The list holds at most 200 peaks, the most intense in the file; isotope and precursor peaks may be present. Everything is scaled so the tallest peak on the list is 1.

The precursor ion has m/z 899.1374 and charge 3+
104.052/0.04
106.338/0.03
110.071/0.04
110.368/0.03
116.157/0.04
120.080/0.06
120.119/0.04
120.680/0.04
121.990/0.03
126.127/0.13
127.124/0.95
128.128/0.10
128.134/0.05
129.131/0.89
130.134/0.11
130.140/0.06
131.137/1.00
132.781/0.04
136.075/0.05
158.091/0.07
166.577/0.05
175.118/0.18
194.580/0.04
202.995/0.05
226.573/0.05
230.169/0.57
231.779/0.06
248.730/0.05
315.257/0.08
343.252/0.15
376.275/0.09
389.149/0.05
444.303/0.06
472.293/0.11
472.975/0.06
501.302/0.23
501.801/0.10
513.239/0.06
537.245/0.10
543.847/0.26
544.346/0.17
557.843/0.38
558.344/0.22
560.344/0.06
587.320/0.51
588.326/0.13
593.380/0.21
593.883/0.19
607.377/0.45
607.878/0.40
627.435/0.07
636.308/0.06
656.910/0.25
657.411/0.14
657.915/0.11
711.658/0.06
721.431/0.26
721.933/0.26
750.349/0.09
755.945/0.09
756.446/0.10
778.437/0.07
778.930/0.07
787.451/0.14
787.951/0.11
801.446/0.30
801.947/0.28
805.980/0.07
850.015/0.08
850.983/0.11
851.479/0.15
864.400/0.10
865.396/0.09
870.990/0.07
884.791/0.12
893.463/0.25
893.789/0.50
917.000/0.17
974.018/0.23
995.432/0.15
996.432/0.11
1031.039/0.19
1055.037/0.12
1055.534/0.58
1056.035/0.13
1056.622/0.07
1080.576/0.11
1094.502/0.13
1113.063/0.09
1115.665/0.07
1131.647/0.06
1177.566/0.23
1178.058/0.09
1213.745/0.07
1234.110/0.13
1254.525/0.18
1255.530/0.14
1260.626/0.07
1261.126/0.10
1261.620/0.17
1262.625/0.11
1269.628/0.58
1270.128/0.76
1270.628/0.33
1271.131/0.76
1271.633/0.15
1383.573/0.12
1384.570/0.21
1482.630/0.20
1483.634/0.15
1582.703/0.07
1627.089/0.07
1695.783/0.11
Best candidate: [TMT6plex]-LEDGK[TMT6plex]LVVEC[Carbamidomethyl]VMNNVTC[Carbamidomethyl]TR (almost certain)
Elemental formula: C107[13C]8H197N29[15N]2O36S3
Calculated mass: 2694.3909 Da
Error: -0.2 ppm
Matched intensity: 58%
Residues whose order the peaks leave open: G4-K5, T16-T18
Peaks accounted for: M immonium 104.052; tag reporter 126.127; tag reporter 127.124; tag reporter 128.128; tag reporter 128.134; tag reporter 129.131; tag reporter 130.134; tag reporter 130.140; tag reporter 131.137; y_1-NH3 158.091; y_1 175.118; tag ion 230.169; a_1 315.257; b_1 343.252; internal VEC[Carbamidomethyl] 389.149; a_2 444.303; b_2 472.293; b_5(2+) 501.302; b_5(2+) 13C 501.801; y_4 537.245; b_6(2+) 557.843; b_6(2+) 13C 558.344; b_3 587.320; b_3 13C 588.326; b_7(2+) 607.377; b_7(2+) 13C 607.878; internal GK[TMT6plex]LV 627.435; y_5 636.308; b_8(2+) 656.910; b_8(2+) 13C 657.411; b_8(2+) 13C2 657.915; b_9(2+) 721.431; b_9(2+) 13C 721.933; y_6 750.349; b_10(2+) 801.446; b_10(2+) 13C 801.947; b_11(2+) 850.983; b_11(2+) 13C 851.479; y_7 864.400; y_7 13C 865.396; prec-NH3(3+) 893.463; prec-NH3(3+) 13C 893.789; y_8 995.432; y_8 13C 996.432; y_16(2+) 1055.037; y_9 1094.502; b_7 1213.745; y_10 1254.525; y_10 13C 1255.530; y_11 1383.573; y_12 1482.630; y_12 13C 1483.634

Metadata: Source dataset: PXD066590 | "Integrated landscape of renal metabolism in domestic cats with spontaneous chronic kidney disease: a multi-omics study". In terms of species, the sample is from Felis catus. Conditions of this sample: material: kidney medulla. The peptides result from digestion with trypsin. Recorded on Orbitrap Fusion Lumos.